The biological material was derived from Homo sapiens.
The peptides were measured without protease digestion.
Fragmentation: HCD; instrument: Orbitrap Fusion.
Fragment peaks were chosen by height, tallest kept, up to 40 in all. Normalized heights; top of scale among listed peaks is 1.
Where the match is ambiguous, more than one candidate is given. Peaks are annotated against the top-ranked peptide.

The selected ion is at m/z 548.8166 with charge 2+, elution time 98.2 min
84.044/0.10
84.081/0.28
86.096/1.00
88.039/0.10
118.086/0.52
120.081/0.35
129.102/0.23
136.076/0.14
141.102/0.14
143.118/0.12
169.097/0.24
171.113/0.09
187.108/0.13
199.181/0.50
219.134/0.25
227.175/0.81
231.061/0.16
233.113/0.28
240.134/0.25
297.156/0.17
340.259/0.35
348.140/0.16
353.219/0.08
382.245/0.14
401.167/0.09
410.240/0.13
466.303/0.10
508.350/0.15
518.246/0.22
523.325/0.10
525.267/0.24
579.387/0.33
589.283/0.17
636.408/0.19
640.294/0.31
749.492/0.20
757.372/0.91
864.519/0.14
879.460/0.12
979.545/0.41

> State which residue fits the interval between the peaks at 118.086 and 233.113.
A residue mass of 115.027, that of aspartate (D), matches the observed gap of 115.027.

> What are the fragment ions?
86.096 [L/I immonium] | 88.039 [D immonium] | 118.086 [y1] | 141.102 [internal PA-CO] | 143.118 [internal GL-CO] | 169.097 [internal PA] | 171.113 [internal GL] | 199.181 [a2] | 227.175 [b2] | 231.061 [internal DD] | 233.113 [y2] | 240.134 [internal PAA] | 297.156 [internal PAAG] | 340.259 [b3] | 348.140 [y3] | 353.219 [internal LPAA] | 401.167 [internal GLDD] | 410.240 [internal PAAGL] | 508.350 [b5] | 518.246 [y5] | 525.267 [internal PAAGLD] | 579.387 [b6] | 589.283 [y6] | 636.408 [b7] | 749.492 [b8] | 757.372 [y8] | 864.519 [b9] | 979.545 [b10]

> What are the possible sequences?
{"LLLPAAGLDDV": "confident"}

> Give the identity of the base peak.
At m/z 86.096 the ion is L/I immonium, which denotes the immonium ion of leucine or isoleucine.